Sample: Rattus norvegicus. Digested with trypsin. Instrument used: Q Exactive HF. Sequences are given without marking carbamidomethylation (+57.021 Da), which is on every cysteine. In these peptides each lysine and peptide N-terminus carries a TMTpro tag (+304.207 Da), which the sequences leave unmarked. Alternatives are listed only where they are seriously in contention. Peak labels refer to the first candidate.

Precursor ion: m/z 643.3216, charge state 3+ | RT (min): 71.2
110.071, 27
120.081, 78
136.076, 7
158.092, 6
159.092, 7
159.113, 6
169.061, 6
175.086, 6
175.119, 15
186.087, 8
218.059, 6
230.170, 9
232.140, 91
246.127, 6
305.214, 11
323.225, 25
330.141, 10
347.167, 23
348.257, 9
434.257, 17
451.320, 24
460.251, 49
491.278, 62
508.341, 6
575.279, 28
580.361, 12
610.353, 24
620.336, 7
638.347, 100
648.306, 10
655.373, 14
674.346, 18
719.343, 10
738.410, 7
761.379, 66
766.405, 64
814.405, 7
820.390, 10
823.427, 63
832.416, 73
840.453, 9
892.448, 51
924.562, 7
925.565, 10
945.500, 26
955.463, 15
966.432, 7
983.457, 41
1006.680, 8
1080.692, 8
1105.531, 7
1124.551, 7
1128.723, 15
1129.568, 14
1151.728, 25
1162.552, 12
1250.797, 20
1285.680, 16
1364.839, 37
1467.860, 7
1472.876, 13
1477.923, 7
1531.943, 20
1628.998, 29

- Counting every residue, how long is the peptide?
  It contains 15 residues.

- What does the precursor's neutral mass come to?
  1926.943 Da; that is (m/z − 1.00728) times 3.

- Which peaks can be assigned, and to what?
  y(1) +R 175.119; y(2) +G 232.140; y(3) +N[Deamidated] 347.167; y(4) +L 460.251; y(5) +D 575.279; y(6) +V 674.346; y(7) +S 761.379; y(8) +A 832.416; y(9) +L 945.500; y(10) +C 1105.531; y(11) +G 1162.552; y(13)^2+ +FQ 719.343; b(1) +E 434.257; b(2) +G 491.278; b(3) +F 638.347; b(4) +Q 766.405; b(5) +G 823.427; b(6) +C 983.457; y(1)-17 158.092; y(3)-17 330.141; y(8)-18 814.405; b(3)-18 620.336; b(6)-17 966.432; a(3) 610.353; a(4) 738.410; a(6) 955.463; internal QG 186.087; internal GC 218.059; imm(F) 120.081; whole tag 305.214

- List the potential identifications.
  EGFQGCLASVDLN[Deamidated]GR
Probability correct: 0.99
Runners-up: nothing close